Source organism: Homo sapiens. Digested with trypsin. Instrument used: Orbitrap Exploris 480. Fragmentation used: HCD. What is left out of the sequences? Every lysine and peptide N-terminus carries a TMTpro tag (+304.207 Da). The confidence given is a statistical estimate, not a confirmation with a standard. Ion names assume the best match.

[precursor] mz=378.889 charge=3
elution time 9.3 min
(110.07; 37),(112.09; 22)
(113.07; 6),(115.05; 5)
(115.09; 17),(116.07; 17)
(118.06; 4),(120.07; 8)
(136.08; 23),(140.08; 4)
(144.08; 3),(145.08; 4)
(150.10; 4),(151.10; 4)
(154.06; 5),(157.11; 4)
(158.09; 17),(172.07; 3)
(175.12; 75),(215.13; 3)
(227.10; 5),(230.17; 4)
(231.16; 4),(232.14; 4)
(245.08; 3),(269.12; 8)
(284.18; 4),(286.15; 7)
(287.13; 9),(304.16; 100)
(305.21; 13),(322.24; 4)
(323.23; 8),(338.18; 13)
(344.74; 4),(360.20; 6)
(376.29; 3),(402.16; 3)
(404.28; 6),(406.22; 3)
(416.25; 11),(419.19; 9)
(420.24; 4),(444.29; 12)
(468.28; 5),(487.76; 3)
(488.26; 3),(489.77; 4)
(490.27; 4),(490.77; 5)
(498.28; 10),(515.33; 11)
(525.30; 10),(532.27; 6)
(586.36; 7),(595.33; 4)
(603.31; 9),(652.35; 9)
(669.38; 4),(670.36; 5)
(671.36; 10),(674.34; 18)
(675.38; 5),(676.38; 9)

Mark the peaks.
112.09 R-NH3 immonium, 157.11 y1-H2O, 158.09 y1-NH3, 175.12 y1, 231.16 b1^2, 245.08 int DE, 286.15 y2-H2O, 287.13 y2-NH3, 304.16 y2, 305.21 whole tag, 402.16 y3-NH3, 416.25 b5^2, 419.19 y3, 515.33 b2-NH3, 532.27 y4, 586.36 b3-NH3, 603.31 y5, 674.34 y6

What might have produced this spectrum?
RAALDER
Certainty: very strong